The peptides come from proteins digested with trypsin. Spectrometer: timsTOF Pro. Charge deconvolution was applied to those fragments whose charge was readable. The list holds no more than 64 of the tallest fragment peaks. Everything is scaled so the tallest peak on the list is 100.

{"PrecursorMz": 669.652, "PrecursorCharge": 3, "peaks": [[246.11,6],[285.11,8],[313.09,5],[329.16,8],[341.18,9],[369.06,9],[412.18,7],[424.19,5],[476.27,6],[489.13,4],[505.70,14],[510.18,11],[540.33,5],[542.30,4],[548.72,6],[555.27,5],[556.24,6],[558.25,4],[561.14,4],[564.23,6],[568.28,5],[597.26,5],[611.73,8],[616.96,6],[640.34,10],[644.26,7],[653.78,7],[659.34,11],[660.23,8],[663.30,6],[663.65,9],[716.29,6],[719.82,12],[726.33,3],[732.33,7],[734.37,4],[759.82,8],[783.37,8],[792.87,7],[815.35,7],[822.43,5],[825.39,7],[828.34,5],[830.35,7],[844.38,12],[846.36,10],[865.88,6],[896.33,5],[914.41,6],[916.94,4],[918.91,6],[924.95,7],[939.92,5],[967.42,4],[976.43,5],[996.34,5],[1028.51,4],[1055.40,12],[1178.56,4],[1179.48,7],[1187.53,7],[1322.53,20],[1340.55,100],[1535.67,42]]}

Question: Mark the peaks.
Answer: b3 (246.11), b4-18 (341.18), y3-17 (424.19), y4 (556.24), y15^3 (616.96), y10-18^2 (653.78), parent-18^3 (663.65), y11^2 (719.82), y12-17^2 (759.82), y6 (783.37), y7 (914.41), y15^2 (924.95), y9 (1187.53), y12 (1535.67)

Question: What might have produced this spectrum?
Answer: SASILPNHC[+57.0215]LMVQDHER, confident, 99%